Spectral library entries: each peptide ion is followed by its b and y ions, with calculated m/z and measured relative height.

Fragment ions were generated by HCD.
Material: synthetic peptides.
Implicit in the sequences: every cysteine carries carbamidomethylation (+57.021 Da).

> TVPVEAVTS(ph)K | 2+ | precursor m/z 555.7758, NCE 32
mz 910.428 I 100 ann y8
mz 714.307 I 22 ann y6
mz 597.324 I 11 ann b6
mz 585.264 I 13 ann y5
mz 514.227 I 7 ann y4
mz 455.718 I 48 ann y8++
mz 415.159 I 5 ann y3
mz 201.123 I 54 ann b2
mz 147.113 I 25 ann y1

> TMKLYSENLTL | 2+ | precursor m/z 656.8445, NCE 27
mz 1181.587 I 6 ann b10
mz 1080.539 I 69 ann b9
mz 967.455 I 74 ann b8
mz 952.499 I 2 ann y8
mz 853.412 I 17 ann b7
mz 839.415 I 2 ann y7
mz 724.370 I 7 ann b6
mz 676.351 I 4 ann y6
mz 637.338 I 29 ann b5
mz 591.297 I 42 ann b10++
mz 540.773 I 19 ann b9++
mz 484.231 I 32 ann b8++
mz 474.274 I 19 ann b4
mz 460.277 I 2 ann y4
mz 361.190 I 8 ann b3
mz 346.234 I 3 ann y3
mz 233.150 I 100 ann y2
mz 233.095 I 12 ann b2
mz 132.102 I 15 ann y1

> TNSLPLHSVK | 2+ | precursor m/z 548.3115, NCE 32
mz 994.568 I 3 ann y9
mz 880.525 I 35 ann y8
mz 793.493 I 12 ann y7
mz 680.409 I 100 ann y6
mz 583.356 I 4 ann y5
mz 497.788 I 3 ann y9++
mz 470.272 I 13 ann y4
mz 416.214 I 3 ann b4
mz 340.708 I 7 ann y6++
mz 333.213 I 7 ann y3
mz 303.130 I 26 ann b3
mz 216.098 I 36 ann b2
mz 147.113 I 5 ann y1

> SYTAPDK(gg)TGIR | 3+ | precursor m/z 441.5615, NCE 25
mz 900.490 I 20 ann y7
mz 803.437 I 5 ann y6
mz 688.410 I 3 ann y5
mz 536.791 I 12 ann y9++
mz 486.267 I 14 ann y8++
mz 450.749 I 100 ann y7++
mz 446.272 I 12 ann y4
mz 352.150 I 3 ann b3
mz 345.224 I 10 ann y3
mz 344.709 I 2 ann y5++
mz 288.203 I 2 ann y2
mz 251.103 I 12 ann b2
mz 175.119 I 2 ann y1

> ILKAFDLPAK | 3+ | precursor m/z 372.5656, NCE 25
mz 889.514 I 4 ann y8
mz 801.487 I 5 ann b7
mz 761.419 I 90 ann y7
mz 690.382 I 20 ann y6
mz 688.403 I 39 ann b6
mz 573.376 I 3 ann b5
mz 543.314 I 13 ann y5
mz 501.803 I 67 ann y9++
mz 445.261 I 60 ann y8++
mz 428.287 I 28 ann y4
mz 426.307 I 5 ann b4
mz 355.270 I 2 ann b3
mz 344.705 I 9 ann b6++
mz 315.203 I 100 ann y3
mz 227.175 I 7 ann b2
mz 218.150 I 20 ann y2
mz 214.647 I 2 ann y4++
mz 158.105 I 19 ann y3++
mz 147.113 I 25 ann y1

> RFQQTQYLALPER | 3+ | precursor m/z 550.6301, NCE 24
mz 1136.585 I 7 ann b9
mz 1065.548 I 4 ann b8
mz 989.541 I 5 ann y8
mz 952.464 I 42 ann b7
mz 861.483 I 40 ann y7
mz 789.400 I 45 ann b6
mz 698.420 I 42 ann y6
mz 661.342 I 9 ann b5
mz 585.336 I 100 ann y5
mz 568.796 I 11 ann b9++
mz 560.294 I 21 ann b4
mz 533.277 I 17 ann b8++
mz 514.298 I 33 ann y4
mz 476.735 I 33 ann b7++
mz 432.235 I 8 ann b3
mz 431.245 I 3 ann y7++
mz 401.214 I 49 ann y3
mz 395.204 I 12 ann b6++
mz 349.713 I 4 ann y6++
mz 331.174 I 11 ann b5++
mz 280.651 I 3 ann b4++
mz 257.653 I 2 ann y4++
mz 201.111 I 4 ann y3++
mz 175.119 I 3 ann y1

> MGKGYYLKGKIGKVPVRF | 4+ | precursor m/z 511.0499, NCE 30
mz 915.577 I 2 ann y8
mz 863.014 I 6 ann y15++
mz 834.503 I 1 ann y14++
mz 813.396 I 3 ann b7
mz 802.493 I 7 ann y7
mz 762.442 I 2 ann b14++
mz 752.972 I 4 ann y13++
mz 745.472 I 2 ann y6
mz 712.908 I 4 ann b13++
mz 700.312 I 7 ann b6
mz 671.440 I 4 ann y12++
mz 648.860 I 1 ann b12++
mz 637.384 I 27 ann y17+++
mz 620.350 I 3 ann b11++
mz 618.377 I 9 ann y16+++
mz 617.377 I 13 ann y5
mz 614.898 I 14 ann y11++
mz 575.679 I 8 ann y15+++
mz 563.807 I 1 ann b10++
mz 550.851 I 11 ann y10++
mz 537.249 I 3 ann b5
mz 522.340 I 1 ann y9++
mz 518.309 I 100 ann y4
mz 508.630 I 21 ann b14+++
mz 475.608 I 8 ann b13+++
mz 458.292 I 2 ann y8++
mz 421.256 I 6 ann y3
mz 401.750 I 2 ann y7++
mz 374.186 I 1 ann b4
mz 322.187 I 2 ann y2
mz 317.164 I 2 ann b3
mz 309.192 I 3 ann y5++
mz 259.658 I 29 ann y4++
mz 189.069 I 3 ann b2
mz 166.086 I 6 ann y1

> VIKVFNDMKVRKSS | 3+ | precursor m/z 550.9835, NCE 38
mz 1310.688 I 12 ann y11
mz 1211.620 I 38 ann y10
mz 1064.552 I 38 ann y9
mz 950.509 I 24 ann y8
mz 835.482 I 38 ann y7
mz 816.461 I 4 ann b7
mz 776.437 I 8 ann y13++
mz 719.895 I 99 ann y12++
mz 704.441 I 44 ann y6
mz 655.848 I 72 ann y11++
mz 606.314 I 100 ann y10++
mz 576.346 I 56 ann y5
mz 532.779 I 22 ann y9++
mz 477.278 I 28 ann y4
mz 475.758 I 11 ann y8++
mz 440.323 I 6 ann b4
mz 418.245 I 36 ann y7++
mz 352.724 I 8 ann y6++
mz 341.255 I 8 ann b3
mz 321.177 I 8 ann y3
mz 213.160 I 19 ann b2
mz 193.082 I 7 ann y2
mz 106.050 I 12 ann y1

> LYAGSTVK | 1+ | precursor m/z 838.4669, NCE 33
mz 725.383 I 33 ann y7
mz 692.361 I 6 ann b7
mz 593.293 I 15 ann b6
mz 562.320 I 100 ann y6
mz 492.245 I 8 ann b5
mz 491.282 I 69 ann y5
mz 434.261 I 42 ann y4
mz 405.213 I 23 ann b4
mz 348.192 I 18 ann b3
mz 347.229 I 58 ann y3
mz 277.155 I 45 ann b2
mz 246.181 I 37 ann y2
mz 147.113 I 31 ann y1

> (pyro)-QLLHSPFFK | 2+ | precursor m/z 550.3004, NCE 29
mz 953.488 I 32 ann b8
mz 875.477 I 2 ann y7
mz 806.420 I 62 ann b7
mz 762.393 I 31 ann y6
mz 659.351 I 6 ann b6
mz 625.334 I 100 ann y5
mz 562.298 I 70 ann b5
mz 538.302 I 49 ann y4
mz 475.266 I 66 ann b4
mz 441.250 I 8 ann y3
mz 438.242 I 31 ann y7++
mz 381.700 I 98 ann y6++
mz 294.181 I 46 ann y2
mz 225.123 I 2 ann b2
mz 147.113 I 60 ann y1